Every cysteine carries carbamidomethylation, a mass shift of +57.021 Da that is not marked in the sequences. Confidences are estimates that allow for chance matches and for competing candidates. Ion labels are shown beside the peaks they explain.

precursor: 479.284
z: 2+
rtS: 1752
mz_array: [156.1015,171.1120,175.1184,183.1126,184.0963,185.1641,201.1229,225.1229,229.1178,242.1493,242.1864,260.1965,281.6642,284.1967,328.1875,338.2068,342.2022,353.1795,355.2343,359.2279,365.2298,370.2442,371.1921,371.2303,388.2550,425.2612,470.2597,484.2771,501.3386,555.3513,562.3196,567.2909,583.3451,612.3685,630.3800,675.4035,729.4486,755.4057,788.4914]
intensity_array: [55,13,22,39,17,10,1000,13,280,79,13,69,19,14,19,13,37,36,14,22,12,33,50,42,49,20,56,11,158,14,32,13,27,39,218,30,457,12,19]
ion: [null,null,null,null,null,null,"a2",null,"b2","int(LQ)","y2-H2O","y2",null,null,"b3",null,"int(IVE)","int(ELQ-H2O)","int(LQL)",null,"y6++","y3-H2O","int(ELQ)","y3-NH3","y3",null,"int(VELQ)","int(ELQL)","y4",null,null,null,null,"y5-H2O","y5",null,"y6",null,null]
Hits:
1) DIVELQLK (0.99)
Modified residues: none
Monoisotopic mass: 956.5542 Da
Explained intensity: 87%
Cleavages seen: 5 of 7
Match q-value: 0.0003
Order not shown by the fragments: D1-I2, L7-K8

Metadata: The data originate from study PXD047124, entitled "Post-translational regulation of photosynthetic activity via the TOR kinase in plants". The sample is from Nicotiana benthamiana. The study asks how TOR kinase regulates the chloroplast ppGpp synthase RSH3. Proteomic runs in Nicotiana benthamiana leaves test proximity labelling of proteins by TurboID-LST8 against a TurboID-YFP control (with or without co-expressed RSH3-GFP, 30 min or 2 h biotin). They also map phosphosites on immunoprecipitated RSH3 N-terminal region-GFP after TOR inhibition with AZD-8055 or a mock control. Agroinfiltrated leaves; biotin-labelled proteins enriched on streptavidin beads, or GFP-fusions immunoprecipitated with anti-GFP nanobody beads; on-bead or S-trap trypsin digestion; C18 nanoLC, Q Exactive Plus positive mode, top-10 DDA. Sample details: material: leaf; treatment: biotin labelling; time: 30 min; extract: streptavidin enrichment of biotinylated proteins. Digest: trypsin. Fragmentation technique: HCD.